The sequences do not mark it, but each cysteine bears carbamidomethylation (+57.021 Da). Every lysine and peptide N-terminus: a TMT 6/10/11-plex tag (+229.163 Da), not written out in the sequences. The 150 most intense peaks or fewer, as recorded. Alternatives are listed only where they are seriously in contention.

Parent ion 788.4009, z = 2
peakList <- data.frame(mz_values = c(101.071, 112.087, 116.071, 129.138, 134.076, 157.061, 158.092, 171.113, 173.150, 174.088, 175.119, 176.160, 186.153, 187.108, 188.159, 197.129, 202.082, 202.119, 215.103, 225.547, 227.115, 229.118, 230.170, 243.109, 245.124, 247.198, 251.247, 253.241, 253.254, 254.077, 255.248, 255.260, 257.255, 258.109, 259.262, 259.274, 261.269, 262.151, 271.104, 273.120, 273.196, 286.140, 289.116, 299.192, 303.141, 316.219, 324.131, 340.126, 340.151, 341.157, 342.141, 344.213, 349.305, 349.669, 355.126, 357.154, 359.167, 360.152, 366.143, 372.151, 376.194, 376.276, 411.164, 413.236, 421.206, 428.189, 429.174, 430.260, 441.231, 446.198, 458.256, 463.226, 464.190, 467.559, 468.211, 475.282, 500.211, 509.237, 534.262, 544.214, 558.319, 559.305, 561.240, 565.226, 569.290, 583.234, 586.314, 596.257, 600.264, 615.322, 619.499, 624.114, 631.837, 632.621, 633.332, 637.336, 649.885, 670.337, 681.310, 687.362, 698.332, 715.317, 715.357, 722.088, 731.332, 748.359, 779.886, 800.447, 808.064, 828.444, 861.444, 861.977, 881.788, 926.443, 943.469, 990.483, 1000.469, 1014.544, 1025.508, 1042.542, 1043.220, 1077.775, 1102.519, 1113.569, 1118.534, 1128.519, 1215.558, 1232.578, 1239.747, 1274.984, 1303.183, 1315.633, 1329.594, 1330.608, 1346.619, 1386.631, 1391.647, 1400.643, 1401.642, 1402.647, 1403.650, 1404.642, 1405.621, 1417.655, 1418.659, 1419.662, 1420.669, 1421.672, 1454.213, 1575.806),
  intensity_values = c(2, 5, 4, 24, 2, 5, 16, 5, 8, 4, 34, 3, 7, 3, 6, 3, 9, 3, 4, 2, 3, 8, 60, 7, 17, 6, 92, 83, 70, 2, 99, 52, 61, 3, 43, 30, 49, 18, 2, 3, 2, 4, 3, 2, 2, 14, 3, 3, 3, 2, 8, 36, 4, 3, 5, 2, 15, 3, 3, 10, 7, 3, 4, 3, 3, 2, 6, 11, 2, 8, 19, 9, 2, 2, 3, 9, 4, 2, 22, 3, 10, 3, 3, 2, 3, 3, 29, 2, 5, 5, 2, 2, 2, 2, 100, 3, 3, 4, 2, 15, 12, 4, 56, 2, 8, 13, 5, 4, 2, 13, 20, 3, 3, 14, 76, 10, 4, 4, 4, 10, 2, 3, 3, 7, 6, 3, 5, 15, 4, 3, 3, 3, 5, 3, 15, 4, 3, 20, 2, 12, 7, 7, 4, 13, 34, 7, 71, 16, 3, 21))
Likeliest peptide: NNQEIDVASNSR, 99%
Elemental formula: C60[13C]4H107N20[15N]O25
Theoretical neutral mass: 1574.7852 Da
Error: +1.3 ppm
Explained intensity: 42%
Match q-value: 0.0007
From protein: Obscurin-RhoGEF (MGAL_10B050380, A0A8B6D3Z8)
Residues: 939-950
Observed mass: 1574.787 Da
Residues the ladder does not order: none
Fragment matches:
101.071  Q immonium
112.087  R-NH3 immonium
129.138  reporter ion
158.092  y1-NH3
175.119  y1
230.170  intact tag
245.124  y2-NH3
262.151  y2
271.104  internal SNS-H2O
273.120  internal ASN
286.140  internal DVA
289.116  internal SNS
316.219  a1
344.213  b1
359.167  y3-NH3
360.152  internal ASNS
372.151  internal NQE
376.194  y3
430.260  a2
441.231  b2-NH3
446.198  y4-NH3
458.256  b2
463.226  y4
534.262  y5
558.319  a3
569.290  b3-NH3
586.314  b3
615.322  y6-H2O
633.332  y6
687.362  a4
698.332  b4-NH3
715.357  b4
731.332  y7-NH3
748.359  y7
779.886  precursor-NH3²⁺
800.447  a5
828.444  b5
861.444  y8
926.443  b6-NH3
943.469  b6
990.483  y9
1014.544  a7
1025.508  b7-NH3
1042.542  b7
1113.569  b8
1118.534  y10
1215.558  y11-NH3
1232.578  y11

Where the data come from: The specimen is from Mytilus galloprovincialis. Sample details: material: oocytes; multiplexed conditions: seawater control, DMSO 1.5 M, ethylene glycol 1.5 M, each cryoprotectant with flash freezing or monitored slow freezing; fraction: 1. Enzymatic digestion was performed using trypsin. Instrument of acquisition: LTQ Orbitrap Elite.